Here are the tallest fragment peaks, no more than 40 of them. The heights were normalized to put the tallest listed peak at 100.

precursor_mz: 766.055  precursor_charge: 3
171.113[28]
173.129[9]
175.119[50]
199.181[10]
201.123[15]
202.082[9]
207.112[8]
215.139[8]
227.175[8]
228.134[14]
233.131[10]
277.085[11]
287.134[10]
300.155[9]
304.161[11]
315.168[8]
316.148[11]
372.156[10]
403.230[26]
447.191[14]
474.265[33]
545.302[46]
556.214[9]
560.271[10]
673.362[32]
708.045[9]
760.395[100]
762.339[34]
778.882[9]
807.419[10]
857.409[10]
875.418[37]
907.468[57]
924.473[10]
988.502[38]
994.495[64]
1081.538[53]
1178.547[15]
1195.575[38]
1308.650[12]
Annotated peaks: 175.119 = y1, 304.161 = y2, 403.230 = y3, 474.265 = y4, 545.302 = y5, 673.362 = y6, 760.395 = y7, 907.468 = y8, 994.495 = y9, 1195.575 = y11, 1308.650 = y12, 171.113 = b2, 300.155 = b3, 447.191 = b4, 560.271 = b5, 762.339 = b7, 875.418 = b8, 988.502 = b9, 287.134 = y2-NH3, 1178.547 = y11-NH3, 857.409 = b8-H2O, 173.129 = int LS-CO, 199.181 = int IL-CO, 201.123 = int LS, 202.082 = int NS, 227.175 = int IL, 228.134 = int LN, 277.085 = int EM[Oxidation], 315.168 = int LNS, 316.148 = int LSD
Candidate: AVEM[Oxidation]LSDILLNSSFSQAAVER
Est. probability: 0.99
Calculated mass: 2295.1417 Da; Bond coverage: 17 of 20; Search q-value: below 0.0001; Source protein: mitochondrial processing peptidase (PANT1444_LOCUS12372, A0A7S0ERV0); Position in protein: 121-141; Organism: Phaeocystis antarctica; Order not fixed by the main ion series: A1-V2, S6-D7, N11-S12

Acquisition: The origin of the sample is Phaeocystis antarctica. The study examines how the Antarctic haptophyte Phaeocystis antarctica responds to a matrix of iron and vitamin B12 conditions, testing whether it requires B12. Cultures were analysed by label-free shotgun proteomics with proteogenomics, which detected a B12-independent methionine synthase fusion protein (MetE-fusion). enzyme=trypsin. Instrument for these spectra: Q Exactive.